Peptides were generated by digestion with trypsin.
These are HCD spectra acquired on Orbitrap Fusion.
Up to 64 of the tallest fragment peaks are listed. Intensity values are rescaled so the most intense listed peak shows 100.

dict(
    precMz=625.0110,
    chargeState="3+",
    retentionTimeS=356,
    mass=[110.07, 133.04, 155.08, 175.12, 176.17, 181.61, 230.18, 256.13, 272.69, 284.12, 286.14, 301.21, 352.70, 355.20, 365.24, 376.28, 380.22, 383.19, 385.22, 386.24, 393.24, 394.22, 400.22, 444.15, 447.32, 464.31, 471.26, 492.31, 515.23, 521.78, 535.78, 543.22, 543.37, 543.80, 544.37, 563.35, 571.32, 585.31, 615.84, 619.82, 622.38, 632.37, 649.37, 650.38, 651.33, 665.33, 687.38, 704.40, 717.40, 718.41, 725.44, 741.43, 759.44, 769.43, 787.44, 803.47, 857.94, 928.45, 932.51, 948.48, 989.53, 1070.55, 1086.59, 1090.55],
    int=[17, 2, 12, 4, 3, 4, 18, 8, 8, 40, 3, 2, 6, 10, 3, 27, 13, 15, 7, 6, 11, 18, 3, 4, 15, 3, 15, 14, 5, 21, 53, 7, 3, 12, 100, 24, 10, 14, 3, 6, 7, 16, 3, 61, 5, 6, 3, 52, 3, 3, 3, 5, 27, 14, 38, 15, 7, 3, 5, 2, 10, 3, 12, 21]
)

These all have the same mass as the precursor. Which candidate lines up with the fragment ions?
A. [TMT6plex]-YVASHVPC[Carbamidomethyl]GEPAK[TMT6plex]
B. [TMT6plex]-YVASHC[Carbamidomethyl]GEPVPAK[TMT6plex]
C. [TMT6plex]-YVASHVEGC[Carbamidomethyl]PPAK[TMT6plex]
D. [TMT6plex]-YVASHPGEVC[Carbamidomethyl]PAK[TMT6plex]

D. Compare the matched b and y ions: 13 for A, 13 for B, 13 for C and 22 for D.

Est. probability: 99%
Peak labels: 110.07 imm. H, 133.04 imm. C(cam), 155.08 int PG, 272.69 y3^2, 284.12 int PGE, 286.14 int GEV, 352.70 y4^2, 365.24 a1, 376.28 y1, 383.19 int PGEV, 385.22 b5-18^2, 393.24 b1, 394.22 b5^2, 447.32 y2, 464.31 a2, 471.26 b7^2, 492.31 b2, 535.78 b8^2, 543.22 int PGEVC[Carbamidomethyl], 543.80 y8^2, 544.37 y3, 563.35 b3, 585.31 b9^2, 622.38 a4, 632.37 b4-18, 650.38 b4, 665.33 b10^2, 687.38 y4-17, 704.40 y4, 759.44 a5, 769.43 b5-18, 787.44 b5, 803.47 y5, 932.51 y6, 989.53 y7, 1070.55 b8, 1086.59 y8